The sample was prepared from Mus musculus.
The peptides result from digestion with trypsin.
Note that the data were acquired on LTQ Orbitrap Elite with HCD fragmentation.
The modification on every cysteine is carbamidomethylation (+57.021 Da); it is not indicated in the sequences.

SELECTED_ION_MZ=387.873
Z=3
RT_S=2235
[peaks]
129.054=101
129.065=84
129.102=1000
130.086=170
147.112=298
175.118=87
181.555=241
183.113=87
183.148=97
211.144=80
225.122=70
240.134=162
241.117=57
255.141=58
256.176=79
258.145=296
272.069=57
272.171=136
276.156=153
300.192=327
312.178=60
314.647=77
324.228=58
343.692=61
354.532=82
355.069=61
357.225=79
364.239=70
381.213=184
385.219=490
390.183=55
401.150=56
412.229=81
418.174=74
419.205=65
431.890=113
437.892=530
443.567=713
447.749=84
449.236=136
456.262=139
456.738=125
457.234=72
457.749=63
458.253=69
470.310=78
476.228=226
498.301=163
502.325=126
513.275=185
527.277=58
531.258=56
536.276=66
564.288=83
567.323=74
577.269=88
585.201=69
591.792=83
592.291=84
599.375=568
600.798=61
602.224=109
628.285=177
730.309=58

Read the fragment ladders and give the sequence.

Precursor m/z = 387.873, charge = 3+, neutral mass = 1160.597 Da.

For the y series, read from the C-terminus and start from water plus a proton (19.018):
y1 175.118: +156.100 = R
y2 272.171: +97.053 = P
y3 419.205: +147.034 = M(+15.99)
y4 476.228: +57.023 = G
y5 577.269: +101.041 = T
Going from the last y ion to the whole peptide (MH+): 584.34 = a gap of unknown composition

b series, N-terminal end first, starting from the mass of a proton (1.007):
b2 256.176: +255.169 = possibly R + V (order not shown)
b3 385.219: +129.043 = E
b4 498.301: +113.082 = L/I

Across the two ladders, b 498.301 to the complement of y 577.269: 87.04 = S

Result: [gap 255.169]ELSTGM(+15.99)PR, incomplete where a mass is shown. Each L may be isoleucine.

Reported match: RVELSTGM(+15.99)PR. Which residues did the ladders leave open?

255.169 Da is RV, whose residues add up to 255.170.
Its calculated mass is 1160.597 Da, and the precursor gives 1160.597.

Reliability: 0.99
What each peak is:
175.118: y1
255.141: y2-NH3
256.176: b2
272.171: y2
343.692: b6++
357.225: a3
385.219: b3
412.229: y4-CH4SO
419.205: y3
470.310: a4
476.228: y4
498.301: b4
513.275: y5-CH4SO
567.323: b5-H2O
577.269: y5